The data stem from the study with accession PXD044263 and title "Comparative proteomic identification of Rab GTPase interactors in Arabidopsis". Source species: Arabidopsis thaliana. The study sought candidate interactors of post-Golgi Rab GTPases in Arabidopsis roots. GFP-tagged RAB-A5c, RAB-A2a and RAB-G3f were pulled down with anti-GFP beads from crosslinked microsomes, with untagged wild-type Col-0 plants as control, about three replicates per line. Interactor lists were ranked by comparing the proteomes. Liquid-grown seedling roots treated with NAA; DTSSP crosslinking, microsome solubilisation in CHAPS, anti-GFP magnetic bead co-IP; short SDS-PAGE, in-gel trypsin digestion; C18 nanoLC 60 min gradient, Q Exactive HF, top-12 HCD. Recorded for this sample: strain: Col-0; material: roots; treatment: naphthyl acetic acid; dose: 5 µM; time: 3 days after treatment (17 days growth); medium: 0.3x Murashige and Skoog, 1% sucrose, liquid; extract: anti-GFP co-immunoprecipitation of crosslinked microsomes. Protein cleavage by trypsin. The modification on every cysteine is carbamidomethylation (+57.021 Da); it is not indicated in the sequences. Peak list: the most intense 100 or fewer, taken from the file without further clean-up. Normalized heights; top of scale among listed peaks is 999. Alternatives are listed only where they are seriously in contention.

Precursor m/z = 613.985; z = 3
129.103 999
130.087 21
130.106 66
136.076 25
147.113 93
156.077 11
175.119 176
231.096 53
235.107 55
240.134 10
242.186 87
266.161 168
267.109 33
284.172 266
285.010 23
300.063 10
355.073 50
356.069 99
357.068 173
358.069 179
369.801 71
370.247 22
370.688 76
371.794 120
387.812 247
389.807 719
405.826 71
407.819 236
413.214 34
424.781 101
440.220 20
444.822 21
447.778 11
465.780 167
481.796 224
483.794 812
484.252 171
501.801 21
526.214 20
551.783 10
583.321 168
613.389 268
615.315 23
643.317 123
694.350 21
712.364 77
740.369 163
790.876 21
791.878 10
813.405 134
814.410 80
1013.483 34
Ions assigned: 147.113 = y1, 284.172 = y2, 413.214 = y3, 484.252 = y4, 583.321 = y5, 712.364 = y6, 813.405 = y7, 1013.483 = y9, 242.186 = b2, 370.247 = b3, 129.103 = y1-H2O, 130.087 = y1-NH3, 266.161 = y2-H2O, 694.350 = y6-H2O, 790.876 = y14-H2O^2, 130.106 = y1-H2O iso1, 814.410 = y7 iso1
Proposed peptide: LKQAKEEAETEVAEHK (confident)
Calculated mass: 1838.9374 Da
Bonds covered: 10 of 15
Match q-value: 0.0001
Protein: V-type proton ATPase subunit G2 (VHA-G2, O82629)
Residues: 31-46
Measured neutral mass: 1838.933 Da
Stretches of unproven order: L1-K2, A4-E7, A8-E9